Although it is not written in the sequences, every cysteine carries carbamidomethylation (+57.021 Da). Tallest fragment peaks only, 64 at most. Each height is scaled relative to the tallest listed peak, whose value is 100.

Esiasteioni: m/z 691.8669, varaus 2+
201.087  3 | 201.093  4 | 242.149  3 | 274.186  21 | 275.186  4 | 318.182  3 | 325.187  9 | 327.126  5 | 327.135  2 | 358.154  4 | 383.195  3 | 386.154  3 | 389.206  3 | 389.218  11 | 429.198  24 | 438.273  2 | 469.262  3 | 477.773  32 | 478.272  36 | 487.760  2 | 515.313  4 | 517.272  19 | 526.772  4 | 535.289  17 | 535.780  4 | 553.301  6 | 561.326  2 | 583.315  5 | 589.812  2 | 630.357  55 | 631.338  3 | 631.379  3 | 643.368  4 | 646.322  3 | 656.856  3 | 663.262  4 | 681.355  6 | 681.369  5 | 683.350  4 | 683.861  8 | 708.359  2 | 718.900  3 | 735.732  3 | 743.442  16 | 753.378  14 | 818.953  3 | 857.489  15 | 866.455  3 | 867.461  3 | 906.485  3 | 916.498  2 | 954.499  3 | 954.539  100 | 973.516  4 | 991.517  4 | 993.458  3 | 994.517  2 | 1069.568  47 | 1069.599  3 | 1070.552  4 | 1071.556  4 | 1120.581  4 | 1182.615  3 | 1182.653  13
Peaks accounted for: 274.186 is y2 +VR, 389.218 is y3 +D, 517.272 is y4 +Q, 630.357 is y5 +L, 743.442 is y6 +I, 857.489 is y7 +N, 954.539 is y8 +P, 477.773 is y8(2+), 1069.568 is y9 +D, 535.289 is y9(2+), 1182.653 is y10 +I, 201.087 is b2 +AE, 429.198 is b4 +ID, 753.378 is b7 +PNI, 866.455 is b8 +L, 994.517 is b9 +Q, 469.262 is y8-17(2+), 526.772 is y9-17(2+), 583.315 is y10-17(2+), 683.350 is p-17(2+), 242.149 is LQ internal, 325.187 is PNI internal, 438.273 is PNIL internal, 681.355 is PNILQD internal, 478.272 is y8(2+) 13C, 867.461 is b8 13C
Likeliest peptide: AEIDPNILQDVR (almost certain)
Modifications: none | Chemical formula: C59H99N17O21 | Error: -0.6 ppm | Explained intensity: 78% | Bonds covered: 9 of 11 | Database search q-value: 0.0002 | Protein match: 3-ketoacyl-CoA thiolase (NEF87_001581, A0ABY6HP46) | Species: Candidatus Lokiarchaeum | Order not shown by the fragments: A1-E2, V11-R12

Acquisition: Species sampled: Candidatus Lokiarchaeum ossiferum. Mild formaldehyde crosslinking, detergent lysis, anti-Lokiactin or IgG magnetic-bead IP; on-bead LysC/trypsin digestion, C18 StageTips; nanoLC (Aurora C18, 60 min gradient) on timsTOF HT in DDA-PASEF mode; FragPipe label-free quantification. Sample details: material: formaldehyde-crosslinked cell lysate; treatment: anti-Lokiactin antibody pull-down; extract: immunoprecipitation, on-bead digest. Enzyme used for proteolysis: trypsin. Spectra from timsTOF HT.